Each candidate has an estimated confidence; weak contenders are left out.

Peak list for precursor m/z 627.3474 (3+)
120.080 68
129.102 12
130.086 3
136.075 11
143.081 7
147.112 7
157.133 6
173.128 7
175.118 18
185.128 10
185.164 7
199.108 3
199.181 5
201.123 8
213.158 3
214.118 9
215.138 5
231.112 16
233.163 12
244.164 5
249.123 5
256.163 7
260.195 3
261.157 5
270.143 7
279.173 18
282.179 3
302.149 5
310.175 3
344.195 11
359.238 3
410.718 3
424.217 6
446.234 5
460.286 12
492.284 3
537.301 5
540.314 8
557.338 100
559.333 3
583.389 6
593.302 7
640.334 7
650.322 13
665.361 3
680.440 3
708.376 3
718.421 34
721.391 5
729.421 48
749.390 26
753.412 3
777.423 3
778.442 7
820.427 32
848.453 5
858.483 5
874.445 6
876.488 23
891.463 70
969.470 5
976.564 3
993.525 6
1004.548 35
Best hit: (+43.01)-VLAEHGVAALFTAPTAIR
Estimated confidence: 0.99
Formula: C85H138N24O24
Monoisotopic mass: 1879.0316 Da
Explained intensity: 73%
Bonds covered: 14 of 17
Source protein: Acyl-CoA synthetase short-chain family member 3, mitochondrial (ACSS3, Q9H6R3)
Protein's organism: Homo sapiens
Peak labels: 175.118 y1, 359.238 y3, 460.286 y4, 557.338 y5, 279.173 y5²⁺, 729.421 y7, 876.488 y8, 777.423 y15²⁺, 143.081 b1, 256.163 b2, 593.302 b5, 650.322 b6, 749.390 b7, 820.427 b8, 410.718 b8²⁺, 891.463 b9, 446.234 b9²⁺, 1004.548 b10, 540.314 y5-NH3, 858.483 y8-H2O, 721.391 a7, 157.133 internal LA-CO, 185.128 internal LA, 199.108 internal PT, 231.112 internal FT-H2O, 233.163 internal LF-CO, 249.123 internal FT, 261.157 internal LF, 270.143 internal TAP, 120.080 Imm-F

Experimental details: In terms of species, the sample is from Homo sapiens. Method-development study that tests isoelectric focusing of peptides on immobilized pH gradient (IPG) strips as a first fractionation dimension for deep shotgun proteomics of HEK293 cells. Different strip types, strip cutting schemes (e.g. 6 versus 24 pieces), peptide loads (25 µg, 250 µg, 1 mg) and elution steps were compared, with unfractionated digests as reference. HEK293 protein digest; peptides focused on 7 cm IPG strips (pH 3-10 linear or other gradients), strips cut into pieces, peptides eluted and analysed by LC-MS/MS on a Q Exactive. Sample details: run type: fraction series; strain: HEK293; material: cells; dose: 1 mg peptide; fraction: 03. The proteins had been digested by trypsin. Tandem mass spectra were obtained by HCD.